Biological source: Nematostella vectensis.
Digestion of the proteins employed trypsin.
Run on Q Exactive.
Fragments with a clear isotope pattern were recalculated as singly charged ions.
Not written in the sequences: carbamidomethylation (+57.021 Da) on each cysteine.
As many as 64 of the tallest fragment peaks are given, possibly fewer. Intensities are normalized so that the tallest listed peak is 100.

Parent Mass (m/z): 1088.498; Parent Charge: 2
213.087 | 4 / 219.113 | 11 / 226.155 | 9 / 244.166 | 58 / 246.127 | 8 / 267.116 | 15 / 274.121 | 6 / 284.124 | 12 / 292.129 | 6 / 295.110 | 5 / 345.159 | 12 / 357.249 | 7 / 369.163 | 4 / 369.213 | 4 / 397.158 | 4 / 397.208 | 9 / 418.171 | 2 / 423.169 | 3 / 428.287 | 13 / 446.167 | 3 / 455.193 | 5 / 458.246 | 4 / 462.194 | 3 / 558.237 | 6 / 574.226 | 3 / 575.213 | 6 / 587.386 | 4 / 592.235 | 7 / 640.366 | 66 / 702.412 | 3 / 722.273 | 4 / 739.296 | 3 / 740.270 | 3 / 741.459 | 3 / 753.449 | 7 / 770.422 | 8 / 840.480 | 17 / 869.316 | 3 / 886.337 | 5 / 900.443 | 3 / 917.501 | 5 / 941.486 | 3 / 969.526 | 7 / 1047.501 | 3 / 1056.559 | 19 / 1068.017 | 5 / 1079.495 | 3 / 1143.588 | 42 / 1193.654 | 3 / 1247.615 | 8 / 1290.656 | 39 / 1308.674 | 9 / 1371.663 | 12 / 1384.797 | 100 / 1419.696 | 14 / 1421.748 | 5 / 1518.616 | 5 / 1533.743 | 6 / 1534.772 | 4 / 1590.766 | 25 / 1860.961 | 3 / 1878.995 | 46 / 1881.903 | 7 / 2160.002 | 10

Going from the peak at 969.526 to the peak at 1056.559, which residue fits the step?
A gap of 87.033 fits serine (S), residue mass 87.032.

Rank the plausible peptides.
YMSGFGNEFSSESLPDALPK
Reliability: very strong

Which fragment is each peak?
213.087 internal PD, 226.155 y2-H2O+, 244.166 y2+, 267.116 a2+, 284.124 internal PDA, 292.129 internal SGF, 295.110 b2+, 357.249 y3+, 397.208 internal LPDA, 423.169 internal MSGF, 428.287 y4+, 640.366 y6+, 740.270 b7-NH3+, 753.449 y7+, 840.480 y8+, 869.316 b8-NH3+, 886.337 b8+, 969.526 y9+, 1056.559 y10+, 1079.495 parent-H2O++, 1143.588 y11+, 1290.656 y12+, 1419.696 y13+, 1518.616 b14-H2O+, 1533.743 y14+, 1590.766 y15+, 1881.903 y18+